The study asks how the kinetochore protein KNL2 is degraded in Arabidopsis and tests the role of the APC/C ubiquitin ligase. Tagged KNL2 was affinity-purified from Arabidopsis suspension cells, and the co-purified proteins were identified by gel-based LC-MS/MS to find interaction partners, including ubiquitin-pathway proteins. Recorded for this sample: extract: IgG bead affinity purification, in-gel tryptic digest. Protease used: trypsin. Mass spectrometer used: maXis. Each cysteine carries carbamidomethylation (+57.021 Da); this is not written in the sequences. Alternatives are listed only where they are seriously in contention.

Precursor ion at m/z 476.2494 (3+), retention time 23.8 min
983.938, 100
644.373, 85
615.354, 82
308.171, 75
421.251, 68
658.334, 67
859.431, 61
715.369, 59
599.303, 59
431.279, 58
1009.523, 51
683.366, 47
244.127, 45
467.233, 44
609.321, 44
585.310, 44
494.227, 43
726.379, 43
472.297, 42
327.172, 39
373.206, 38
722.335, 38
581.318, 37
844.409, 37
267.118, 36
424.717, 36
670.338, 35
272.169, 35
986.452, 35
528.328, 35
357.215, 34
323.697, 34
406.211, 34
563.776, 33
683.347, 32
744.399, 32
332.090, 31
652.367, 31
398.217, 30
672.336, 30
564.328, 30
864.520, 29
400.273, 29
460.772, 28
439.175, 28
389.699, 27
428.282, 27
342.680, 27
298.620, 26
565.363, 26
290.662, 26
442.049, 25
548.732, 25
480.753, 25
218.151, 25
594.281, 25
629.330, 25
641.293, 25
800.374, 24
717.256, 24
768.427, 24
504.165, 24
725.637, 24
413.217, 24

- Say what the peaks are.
  y2 (272.169), y3 (400.273), y4 (528.328), y5 (615.354), y6 (744.399), y7 (859.431), b3 (308.171), b4 (421.251), b6 (683.347), y6-H2O (726.379)

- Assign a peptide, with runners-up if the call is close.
  HGLLFDESQKPR 90%

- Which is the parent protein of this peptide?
  Mannosyl-oligosaccharide glucosidase GCS1 (GCS1, F4HTM3), residues 74 to 85 (not unique: other genes encoding it, 4).

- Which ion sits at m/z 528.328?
  The peak at m/z 528.328 is assigned to y4, which represents the last 4 residues (QKPR), charge 1+.